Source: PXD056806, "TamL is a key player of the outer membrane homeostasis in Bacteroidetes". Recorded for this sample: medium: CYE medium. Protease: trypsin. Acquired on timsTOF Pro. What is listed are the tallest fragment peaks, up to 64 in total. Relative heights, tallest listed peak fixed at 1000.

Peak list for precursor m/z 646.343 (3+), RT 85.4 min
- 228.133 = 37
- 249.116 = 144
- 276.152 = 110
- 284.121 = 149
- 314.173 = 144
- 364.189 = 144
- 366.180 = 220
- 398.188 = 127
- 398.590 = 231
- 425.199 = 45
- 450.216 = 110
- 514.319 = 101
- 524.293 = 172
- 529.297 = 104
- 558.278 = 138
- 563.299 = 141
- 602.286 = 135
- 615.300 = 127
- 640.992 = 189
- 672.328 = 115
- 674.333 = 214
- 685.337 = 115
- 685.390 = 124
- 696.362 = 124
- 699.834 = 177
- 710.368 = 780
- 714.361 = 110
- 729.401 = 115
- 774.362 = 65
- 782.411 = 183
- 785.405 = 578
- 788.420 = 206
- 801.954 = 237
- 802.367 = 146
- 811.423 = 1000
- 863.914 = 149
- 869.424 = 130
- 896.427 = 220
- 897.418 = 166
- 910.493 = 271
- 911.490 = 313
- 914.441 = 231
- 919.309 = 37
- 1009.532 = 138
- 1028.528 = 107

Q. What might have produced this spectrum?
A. LGTAEEIAELVTFLSSEK (confidence 99%)

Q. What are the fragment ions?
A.
276.15	y2
450.22	y4
563.30	y5
710.37	y6
714.36	b7
785.41	b8
896.43	b9-H2O
914.44	b9

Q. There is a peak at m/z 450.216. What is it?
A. Ion y4 is the peak at m/z 450.216: the last 4 residues (SSEK), charge 1+.

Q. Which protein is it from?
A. NAD(P)-dependent dehydrogenase, short-chain alcohol dehydrogenase family (SAMN05444388_10357, A0A1M5KFU3), residues 215 to 232; it is shared, with other genes numbering 1.

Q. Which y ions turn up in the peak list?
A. y2, y4, y5 and y6.